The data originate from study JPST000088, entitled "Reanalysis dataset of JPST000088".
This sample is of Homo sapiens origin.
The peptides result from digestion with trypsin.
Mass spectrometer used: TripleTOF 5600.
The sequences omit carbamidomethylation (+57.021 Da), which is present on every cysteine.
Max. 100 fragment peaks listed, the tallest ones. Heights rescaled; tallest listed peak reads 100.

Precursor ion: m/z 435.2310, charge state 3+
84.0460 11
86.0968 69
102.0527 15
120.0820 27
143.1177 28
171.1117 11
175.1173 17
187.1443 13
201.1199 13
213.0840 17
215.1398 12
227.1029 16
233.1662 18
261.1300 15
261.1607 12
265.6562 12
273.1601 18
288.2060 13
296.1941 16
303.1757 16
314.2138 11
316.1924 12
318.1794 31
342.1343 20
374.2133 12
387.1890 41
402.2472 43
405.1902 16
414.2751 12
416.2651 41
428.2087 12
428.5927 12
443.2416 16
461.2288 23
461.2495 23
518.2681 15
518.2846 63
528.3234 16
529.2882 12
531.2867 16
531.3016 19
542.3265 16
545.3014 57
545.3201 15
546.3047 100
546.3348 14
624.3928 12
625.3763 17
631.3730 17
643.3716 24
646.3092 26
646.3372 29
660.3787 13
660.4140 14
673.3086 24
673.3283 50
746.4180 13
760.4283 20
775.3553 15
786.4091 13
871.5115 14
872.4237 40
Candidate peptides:
1. GLFLPEDENLR picked at isotope +1 | 0.90
2. LESLCRELQR | 0.05
Modified residues: none
Chemical formula: C58H91N15O19
Calculated mass: 1301.6616 Da
Explained intensity: 26%
Backbone bonds with an ion: 9 of 10
Precursor neutral mass: 1302.671 Da (M+1 peak)
Fragment matches (best match):
  175.1173 y1
  288.2060 y2
  402.2472 y3
  531.2867 y4
  646.3092 y5
  775.3553 y6
  872.4237 y7
  171.1117 b2
  318.1794 b3
  528.3234 b5
  143.1177 a2
  86.0968 immonium L/I
  120.0820 immonium F